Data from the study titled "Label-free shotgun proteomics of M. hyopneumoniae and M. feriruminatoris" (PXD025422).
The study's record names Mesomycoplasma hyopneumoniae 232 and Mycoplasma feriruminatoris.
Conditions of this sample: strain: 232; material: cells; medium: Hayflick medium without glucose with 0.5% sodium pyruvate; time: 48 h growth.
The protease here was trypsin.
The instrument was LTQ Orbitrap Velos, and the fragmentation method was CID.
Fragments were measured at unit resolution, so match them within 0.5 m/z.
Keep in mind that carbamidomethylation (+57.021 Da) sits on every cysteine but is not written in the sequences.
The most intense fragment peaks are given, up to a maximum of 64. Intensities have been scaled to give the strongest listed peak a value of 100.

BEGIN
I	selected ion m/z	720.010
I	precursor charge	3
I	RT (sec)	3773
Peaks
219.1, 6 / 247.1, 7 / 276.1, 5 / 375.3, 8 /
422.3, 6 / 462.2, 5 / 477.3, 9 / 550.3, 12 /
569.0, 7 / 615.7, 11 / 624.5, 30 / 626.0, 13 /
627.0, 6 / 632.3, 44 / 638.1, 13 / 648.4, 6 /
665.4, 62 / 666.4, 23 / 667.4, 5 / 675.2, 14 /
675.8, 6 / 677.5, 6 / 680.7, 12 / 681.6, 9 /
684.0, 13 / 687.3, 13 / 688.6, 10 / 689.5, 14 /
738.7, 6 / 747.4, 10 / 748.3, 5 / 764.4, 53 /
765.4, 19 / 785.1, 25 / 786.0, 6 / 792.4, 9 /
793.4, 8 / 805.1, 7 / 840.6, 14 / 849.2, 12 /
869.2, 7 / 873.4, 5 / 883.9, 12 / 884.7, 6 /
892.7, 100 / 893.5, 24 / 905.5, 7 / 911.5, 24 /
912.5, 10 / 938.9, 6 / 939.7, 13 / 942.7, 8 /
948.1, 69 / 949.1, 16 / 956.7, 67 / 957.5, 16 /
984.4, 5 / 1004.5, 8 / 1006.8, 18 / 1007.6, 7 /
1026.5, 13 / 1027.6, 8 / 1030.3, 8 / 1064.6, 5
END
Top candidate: VFQSQNKGDQDFVDQFQK - 0.99
Theoretical neutral mass: 2157.0127 Da
Explained intensity: 59%
Backbone bonds with an ion: 14 of 17
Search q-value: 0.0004
Protein: Solute-binding protein family 5 domain-containing protein (mhp164, Q601N8)
Protein positions: 246-263
Organism: Mesomycoplasma hyopneumoniae
Measured neutral mass: 2157.008 Da
Order not shown by the fragments: N6-D9
Peak annotations: 892.7 -> y15^2 | 956.7 -> y16^2 | 665.4 -> y5 | 764.4 -> y6 | 624.5 -> b11^2 | 785.1 -> y13^2 | 911.5 -> y7 | 666.4 -> y5 isotope | 765.4 -> y6 isotope | 1006.8 -> b17^2 | 687.3 -> b6-NH3 or y17^3 | 638.1 -> y16^3 | 1026.5 -> y8 | 849.2 -> y14^2 | 550.3 -> y4 | 747.4 -> b13^2 or y6-NH3 | 912.5 -> y7 isotope | 942.7 -> b16^2 | 1027.6 -> y8 isotope | 375.3 -> b3 | 1004.5 -> b9 | 1030.3 -> y17^2 | 869.2 -> b15^2 | 247.1 -> b2 | 805.1 -> b14^2 | 569.0 -> y9-H2O^2 | 422.3 -> y3 | 648.4 -> y5-NH3 | 219.1 -> a2 | 462.2 -> b4